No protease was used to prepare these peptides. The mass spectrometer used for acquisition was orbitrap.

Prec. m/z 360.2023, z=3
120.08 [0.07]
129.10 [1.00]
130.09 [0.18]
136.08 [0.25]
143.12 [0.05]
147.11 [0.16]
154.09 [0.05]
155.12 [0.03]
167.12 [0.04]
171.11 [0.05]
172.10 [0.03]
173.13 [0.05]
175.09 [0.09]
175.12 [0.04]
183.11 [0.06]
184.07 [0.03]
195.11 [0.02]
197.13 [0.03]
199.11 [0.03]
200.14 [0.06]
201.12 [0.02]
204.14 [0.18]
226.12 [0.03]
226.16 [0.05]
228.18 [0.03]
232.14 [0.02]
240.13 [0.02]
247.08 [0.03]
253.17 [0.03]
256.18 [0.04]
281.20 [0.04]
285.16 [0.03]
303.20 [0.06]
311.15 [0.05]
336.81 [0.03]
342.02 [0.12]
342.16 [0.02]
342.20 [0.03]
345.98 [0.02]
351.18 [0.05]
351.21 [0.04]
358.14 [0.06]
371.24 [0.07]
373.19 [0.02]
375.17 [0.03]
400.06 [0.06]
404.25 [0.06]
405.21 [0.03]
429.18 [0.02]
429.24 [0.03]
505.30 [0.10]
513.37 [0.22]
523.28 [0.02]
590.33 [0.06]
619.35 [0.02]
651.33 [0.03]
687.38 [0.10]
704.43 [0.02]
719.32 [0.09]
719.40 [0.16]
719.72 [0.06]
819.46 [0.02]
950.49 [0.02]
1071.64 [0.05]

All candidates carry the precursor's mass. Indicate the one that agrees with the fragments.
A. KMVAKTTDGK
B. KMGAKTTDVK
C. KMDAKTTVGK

Which one? C, KMDAKTTVGK.

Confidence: 99%
Annotation:
- 147.11: y1
- 204.14: y2
- 303.20: y3
- 404.25: y4
- 505.30: y5
- 704.43: y7
- 819.46: y8
- 375.17: b3
- 129.10: y1-H2O
- 130.09: y1-NH3
- 358.14: b3-NH3
- 429.18: b4-NH3